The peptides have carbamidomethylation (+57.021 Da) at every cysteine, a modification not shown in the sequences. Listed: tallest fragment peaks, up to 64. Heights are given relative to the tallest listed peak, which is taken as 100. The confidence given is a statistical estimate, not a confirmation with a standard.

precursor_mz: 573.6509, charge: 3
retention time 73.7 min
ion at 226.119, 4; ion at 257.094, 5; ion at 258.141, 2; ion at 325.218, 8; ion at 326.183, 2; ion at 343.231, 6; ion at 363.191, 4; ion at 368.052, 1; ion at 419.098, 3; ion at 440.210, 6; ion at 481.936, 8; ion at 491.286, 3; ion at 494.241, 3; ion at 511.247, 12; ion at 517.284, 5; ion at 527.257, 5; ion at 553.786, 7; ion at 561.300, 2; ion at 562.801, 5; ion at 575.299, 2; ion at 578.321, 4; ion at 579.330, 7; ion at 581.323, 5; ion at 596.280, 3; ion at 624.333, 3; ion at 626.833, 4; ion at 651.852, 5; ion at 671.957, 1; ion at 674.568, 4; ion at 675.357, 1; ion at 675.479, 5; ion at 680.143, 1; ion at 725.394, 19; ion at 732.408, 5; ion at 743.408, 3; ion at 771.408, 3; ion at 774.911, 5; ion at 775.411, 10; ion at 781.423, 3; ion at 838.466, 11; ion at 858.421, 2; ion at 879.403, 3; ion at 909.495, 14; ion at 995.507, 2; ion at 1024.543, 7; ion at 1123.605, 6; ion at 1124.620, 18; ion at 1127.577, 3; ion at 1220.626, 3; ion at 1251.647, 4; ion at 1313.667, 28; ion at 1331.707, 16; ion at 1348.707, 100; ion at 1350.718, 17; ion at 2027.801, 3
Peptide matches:
#1 GLSIPQVDAIFSSTRK 99%
Mods: none; Formula: C76H127N21O24; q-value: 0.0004
Labelled peaks: 258.14: b3, 363.19: y6++, 440.21: int. PQVD, 491.29: y4, 511.25: int. PQVDA, 553.79: y10-NH3++, 561.30: y5-NH3, 578.32: y5, 725.39: y6, 774.91: y14++, 838.47: y7, 909.50: y8, 1024.54: y9, 1123.61: y10, 1251.65: y11, 1331.71: y12-NH3, 1348.71: y12

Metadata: Cleaved with trypsin. Data acquired on timsTOF Pro.